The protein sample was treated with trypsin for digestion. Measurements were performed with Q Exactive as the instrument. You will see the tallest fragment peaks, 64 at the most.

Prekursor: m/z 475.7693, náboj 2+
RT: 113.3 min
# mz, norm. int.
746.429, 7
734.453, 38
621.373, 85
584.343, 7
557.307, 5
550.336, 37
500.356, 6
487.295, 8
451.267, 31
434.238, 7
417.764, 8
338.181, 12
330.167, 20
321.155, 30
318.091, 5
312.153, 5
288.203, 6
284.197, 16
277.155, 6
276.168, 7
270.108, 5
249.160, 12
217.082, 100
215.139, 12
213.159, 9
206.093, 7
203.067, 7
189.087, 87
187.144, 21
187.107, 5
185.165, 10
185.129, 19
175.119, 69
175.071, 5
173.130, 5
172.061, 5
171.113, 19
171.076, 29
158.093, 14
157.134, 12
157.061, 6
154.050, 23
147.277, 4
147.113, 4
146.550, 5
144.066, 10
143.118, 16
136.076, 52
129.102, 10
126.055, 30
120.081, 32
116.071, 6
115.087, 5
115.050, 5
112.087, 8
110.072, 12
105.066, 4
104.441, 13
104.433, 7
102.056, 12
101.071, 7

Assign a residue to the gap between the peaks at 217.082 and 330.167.
Gap of 113.085 observed, consistent with residue mass 113.084 for leucine or isoleucine (L/I).

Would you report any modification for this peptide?
None.

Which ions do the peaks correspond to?
175.119 y1, 338.181 y2, 451.267 y3, 550.336 y4, 621.373 y5, 734.453 y6, 217.082 b2, 330.167 b3, 158.093 y1-NH3, 321.155 y2-NH3, 434.238 y3-NH3, 312.153 b3-H2O, 189.087 a2, 143.118 internal AV-CO, 157.134 internal IA-CO, 171.113 internal AV, 185.129 internal IA, 185.165 internal VL-CO, 213.159 internal VL, 249.160 internal LY-CO, 277.155 internal LY, 284.197 internal IAV, 102.056 immonium E, 112.087 immonium R-NH3, 136.076 immonium Y

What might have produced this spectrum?
SEIAVLYR [0.99]

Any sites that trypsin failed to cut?
Missed cleavages: none.

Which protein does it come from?
DNA 3'-5' helicase (L490_1985, A0ABR4RCE1), residues 343 to 350.

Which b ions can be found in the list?
b2 and b3.